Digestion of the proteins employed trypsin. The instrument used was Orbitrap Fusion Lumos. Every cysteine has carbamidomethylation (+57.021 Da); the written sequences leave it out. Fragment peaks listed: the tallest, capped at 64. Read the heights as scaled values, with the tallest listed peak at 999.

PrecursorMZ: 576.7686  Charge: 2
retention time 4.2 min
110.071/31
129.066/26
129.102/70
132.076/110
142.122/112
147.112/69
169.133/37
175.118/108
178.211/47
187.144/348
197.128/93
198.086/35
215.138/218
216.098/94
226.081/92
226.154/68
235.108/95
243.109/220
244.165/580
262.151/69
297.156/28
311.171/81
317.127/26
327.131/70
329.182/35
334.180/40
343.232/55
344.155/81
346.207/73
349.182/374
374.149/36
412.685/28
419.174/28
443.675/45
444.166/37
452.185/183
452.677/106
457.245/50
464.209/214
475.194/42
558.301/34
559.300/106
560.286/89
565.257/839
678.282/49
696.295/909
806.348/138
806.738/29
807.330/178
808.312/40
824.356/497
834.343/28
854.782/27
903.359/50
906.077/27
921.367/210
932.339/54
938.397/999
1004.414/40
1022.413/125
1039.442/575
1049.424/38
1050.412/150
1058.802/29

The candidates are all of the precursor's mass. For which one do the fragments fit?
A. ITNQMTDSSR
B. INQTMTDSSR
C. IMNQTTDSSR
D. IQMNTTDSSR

Selected: A, ITNQMTDSSR.

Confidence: 99%
Fragment ions: 938.40 y8, 696.30 y6, 565.26 y5, 1039.44 y9, 824.36 y7, 349.18 y3, 187.14 a2, 243.11 internal NQ, 215.14 b2, 464.21 y4, 921.37 y8-NH3, 807.33 y7-NH3, 806.35 y7-H2O, 1022.41 y9-NH3, 175.12 y1, 216.10 internal TN, 197.13 b2-H2O, 344.16 internal TNQ, 311.17 b3-H2O, 262.15 y2, 457.25 b4, 678.28 y6-H2O, 475.19 internal TNQM, 374.15 internal NQM, 329.18 b3, 198.09 internal TN-H2O, 412.69 y7 2+